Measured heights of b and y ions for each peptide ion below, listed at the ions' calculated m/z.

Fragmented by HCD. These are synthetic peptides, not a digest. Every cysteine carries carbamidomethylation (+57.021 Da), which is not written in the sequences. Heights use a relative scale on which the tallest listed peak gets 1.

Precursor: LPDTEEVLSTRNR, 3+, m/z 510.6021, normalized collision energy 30
175.119 = 0.05 <y1>
211.144 = 0.04 <b2>
423.251 = 0.07 <y7++>
487.773 = 0.10 <y8++>
552.294 = 0.16 <y9++>
602.818 = 0.57 <y10++>
660.331 = 0.90 <y11++>
708.857 = 1.00 <y12++>

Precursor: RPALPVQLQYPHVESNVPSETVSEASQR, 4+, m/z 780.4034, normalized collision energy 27
175.119 = 0.03 <y1>
268.171 = 0.01 <b5++>
303.178 = 0.03 <y2>
381.735 = 0.02 <b7++>
388.698 = 0.01 <y7++>
390.210 = 0.08 <y3>
438.282 = 0.04 <b4>
461.247 = 0.13 <y4>
502.306 = 0.03 <b9++>
583.838 = 0.02 <b10++>
590.289 = 0.13 <y5>
595.786 = 0.33 <y11++>
643.683 = 0.02 <b17+++>
677.321 = 0.65 <y6>
700.893 = 0.03 <b12++>
750.428 = 0.04 <b13++>
762.462 = 0.02 <b7>
776.390 = 0.23 <y7>
781.741 = 0.03 <b21+++>
814.949 = 0.06 <b14++>
858.465 = 0.04 <b15++>
877.437 = 0.12 <y8>
915.487 = 0.43 <b16++>
965.021 = 1.00 <b17++>
1003.605 = 0.02 <b9>
1006.480 = 0.04 <y9>
1057.063 = 0.03 <b19++>
1093.512 = 0.06 <y10>
1121.584 = 0.05 <b20++>
1166.668 = 0.04 <b10>
1172.108 = 0.02 <b21++>
1190.565 = 0.12 <y11>

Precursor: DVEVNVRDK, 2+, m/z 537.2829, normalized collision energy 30
147.113 = 0.05 <y1>
215.103 = 0.63 <b2>
262.140 = 0.04 <y2>
344.145 = 0.47 <b3>
365.714 = 0.10 <y6++>
418.241 = 0.10 <y3>
430.235 = 0.48 <y7++>
443.214 = 0.04 <b4>
479.769 = 0.21 <y8++>
517.309 = 0.11 <y4>
557.257 = 0.02 <b5>
631.352 = 0.69 <y5>
730.421 = 0.72 <y6>
812.426 = 0.03 <b7>
859.463 = 1.00 <y7>
927.453 = 0.08 <b8>

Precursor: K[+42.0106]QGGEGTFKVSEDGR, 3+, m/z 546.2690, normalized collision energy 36
175.119 = 0.09 <y1>
232.140 = 0.89 <y2>
299.171 = 0.21 <b2>
347.167 = 0.17 <y3>
356.193 = 0.02 <b3>
395.706 = 0.09 <y7++>
413.214 = 0.02 <b4>
469.241 = 0.05 <y8++>
476.210 = 0.09 <y4>
519.764 = 0.05 <y9++>
542.257 = 0.02 <b5>
548.275 = 0.18 <y10++>
563.242 = 1.00 <y5>
599.278 = 0.02 <b6>
612.796 = 0.04 <y11++>
641.307 = 0.10 <y12++>
662.310 = 0.93 <y6>
669.818 = 0.79 <y13++>
700.326 = 0.02 <b7>
733.847 = 0.06 <y14++>
790.405 = 0.45 <y7>
847.394 = 0.02 <b8>
937.474 = 0.27 <y8>
1038.521 = 0.07 <y9>
1095.543 = 0.11 <y10>
1281.607 = 0.02 <y12>
1338.628 = 0.02 <y13>

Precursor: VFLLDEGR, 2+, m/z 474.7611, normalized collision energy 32
175.119 = 0.04 <y1>
232.140 = 0.14 <y2>
247.144 = 0.47 <b2>
360.228 = 0.06 <b3>
361.183 = 0.34 <y3>
476.210 = 0.32 <y4>
589.294 = 0.58 <y5>
702.378 = 1.00 <y6>
849.446 = 0.22 <y7>

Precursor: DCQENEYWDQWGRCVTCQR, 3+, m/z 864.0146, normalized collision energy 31
175.119 = 0.15 <y1>
276.065 = 0.39 <b2>
404.123 = 0.14 <b3>
463.208 = 0.03 <y3>
518.742 = 0.13 <y8++>
533.166 = 0.09 <b4>
564.256 = 0.09 <y4>
611.782 = 0.20 <y9++>
675.811 = 0.92 <y10++>
733.325 = 0.38 <y11++>
776.252 = 0.07 <b6>
823.355 = 0.11 <y6>
826.364 = 0.77 <y12++>
907.896 = 1.00 <y13++>
972.417 = 0.54 <y14++>
1029.439 = 0.95 <y15++>
1093.960 = 0.74 <y16++>
1157.990 = 0.54 <y17++>

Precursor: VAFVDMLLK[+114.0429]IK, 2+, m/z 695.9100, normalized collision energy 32
147.113 = 0.09 <y1>
171.113 = 0.27 <b2>
260.197 = 0.08 <y2>
318.181 = 0.42 <b3>
417.250 = 0.03 <b4>
502.335 = 0.28 <y3>
532.277 = 0.04 <b5>
537.323 = 0.03 <y8++>
610.857 = 0.05 <y9++>
615.419 = 0.30 <y4>
646.376 = 0.02 <y10++>
663.317 = 0.02 <b6>
728.503 = 0.23 <y5>
776.401 = 0.02 <b7>
859.543 = 0.28 <y6>
974.570 = 1.00 <y7>
1073.639 = 0.44 <y8>
1220.707 = 0.23 <y9>
1291.744 = 0.07 <y10>

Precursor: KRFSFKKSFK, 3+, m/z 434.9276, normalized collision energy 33
147.113 = 0.72 <y1>
255.158 = 0.04 <y4++>
260.156 = 0.04 <b4++>
285.203 = 0.12 <b2>
294.181 = 0.40 <y2>
319.205 = 0.04 <y5++>
381.213 = 1.00 <y3>
397.737 = 0.28 <b6++>
432.272 = 0.08 <b3>
461.785 = 0.36 <b7++>
505.301 = 0.32 <b8++>
509.308 = 0.84 <y4>
519.304 = 0.24 <b4>
578.835 = 0.40 <b9++>
587.840 = 0.44 <y9++>
637.403 = 0.32 <y5>
666.372 = 0.72 <b5>
784.472 = 0.04 <y6>
794.467 = 0.84 <b6>
922.562 = 0.08 <b7>

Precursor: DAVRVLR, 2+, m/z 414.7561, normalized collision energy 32
175.119 = 0.28 <y1>
187.071 = 0.13 <b2>
272.190 = 0.02 <y4++>
286.140 = 0.02 <b3>
288.203 = 0.06 <y2>
321.724 = 0.04 <y5++>
357.243 = 1.00 <y6++>
387.271 = 0.16 <y3>
442.241 = 0.10 <b4>
541.309 = 0.09 <b5>
654.393 = 0.10 <b6>

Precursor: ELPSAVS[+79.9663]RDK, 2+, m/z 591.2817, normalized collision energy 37
147.113 = 0.85 <y1>
243.134 = 1.00 <b2>
262.140 = 0.12 <y2>
418.241 = 0.34 <y3>
585.239 = 0.35 <y4>
939.430 = 0.36 <y8>

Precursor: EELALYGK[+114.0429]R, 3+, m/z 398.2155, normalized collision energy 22
175.119 = 0.05 <y1>
209.132 = 0.10 <y2++>
237.643 = 0.18 <y3++>
259.092 = 0.11 <b2>
319.174 = 0.93 <y4++>
372.177 = 0.07 <b3>
375.716 = 0.76 <y5++>
411.235 = 0.45 <y6++>
417.257 = 0.18 <y2>
443.214 = 0.15 <b4>
467.777 = 0.29 <y7++>
474.278 = 1.00 <y3>
556.298 = 0.09 <b5>
637.342 = 0.83 <y4>
750.426 = 0.15 <y5>
821.463 = 0.05 <y6>

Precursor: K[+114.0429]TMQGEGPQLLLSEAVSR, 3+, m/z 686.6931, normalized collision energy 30
175.119 = 0.08 <y1>
262.151 = 0.08 <y2>
344.193 = 0.06 <b2>
361.219 = 0.07 <y3>
423.692 = 0.02 <b7++>
432.257 = 0.19 <y4>
472.219 = 0.04 <b8++>
475.233 = 0.06 <b3>
536.248 = 0.27 <b9++>
561.299 = 0.24 <y5>
592.790 = 0.29 <b10++>
603.292 = 0.09 <b4>
606.851 = 0.05 <y11++>
648.331 = 1.00 <y6>
649.332 = 0.36 <b11++>
660.313 = 0.03 <b5>
761.415 = 0.98 <y7>
789.356 = 0.18 <b6>
846.377 = 0.18 <b7>
874.499 = 0.51 <y8>
1071.489 = 0.17 <b9>
1115.642 = 0.03 <y10>
1184.573 = 0.10 <b10>
1297.657 = 0.05 <b11>

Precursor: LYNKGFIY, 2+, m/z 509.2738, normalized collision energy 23
182.081 = 1.00 <y1>
277.155 = 0.28 <b2>
295.165 = 0.15 <y2>
362.195 = 0.02 <b6++>
391.198 = 0.03 <b3>
418.737 = 0.07 <b7++>
452.732 = 0.03 <y7++>
519.293 = 0.04 <b4>
576.314 = 0.01 <b5>
627.350 = 0.06 <y5>
723.382 = 0.64 <b6>
741.393 = 0.92 <y6>
836.466 = 1.00 <b7>
904.456 = 0.40 <y7>